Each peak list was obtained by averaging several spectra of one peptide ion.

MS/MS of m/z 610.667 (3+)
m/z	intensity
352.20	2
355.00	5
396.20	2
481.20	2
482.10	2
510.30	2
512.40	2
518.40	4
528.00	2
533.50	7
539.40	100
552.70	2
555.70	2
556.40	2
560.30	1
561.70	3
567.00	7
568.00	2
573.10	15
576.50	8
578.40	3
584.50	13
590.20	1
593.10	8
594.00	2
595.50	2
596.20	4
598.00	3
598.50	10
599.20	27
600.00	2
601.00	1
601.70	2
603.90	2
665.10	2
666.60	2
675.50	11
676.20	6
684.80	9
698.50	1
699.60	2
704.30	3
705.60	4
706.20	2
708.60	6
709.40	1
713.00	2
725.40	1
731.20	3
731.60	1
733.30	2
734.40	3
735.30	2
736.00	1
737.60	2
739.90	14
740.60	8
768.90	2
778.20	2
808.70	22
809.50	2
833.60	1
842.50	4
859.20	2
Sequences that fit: {"LTHEVRGPELVHVSEK": "99%"}
Mods: none
Molecular formula: C80H132N24O25
Bond coverage: 8 of 15
Source protein: Disks large homolog 2 (Dlg2, Q63622)
Organism: Rattus norvegicus
Residues the ladder does not order: V5-V11, S14-E15
Fragment assignments:
m/z 599.20: y5
m/z 675.50: y12 2+
m/z 739.90: y13 2+ +E
m/z 808.70: y14 2+ +H
m/z 539.40: y14 3+
m/z 573.10: y15 3+ +T
m/z 481.20: b4
m/z 684.80: b12 2+
m/z 734.40: b13 2+ +V
m/z 842.50: b15 2+ +SE

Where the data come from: Organism: Rattus norvegicus. Frag. method: CID. Fragments were measured at unit resolution, so match them within 0.5 m/z.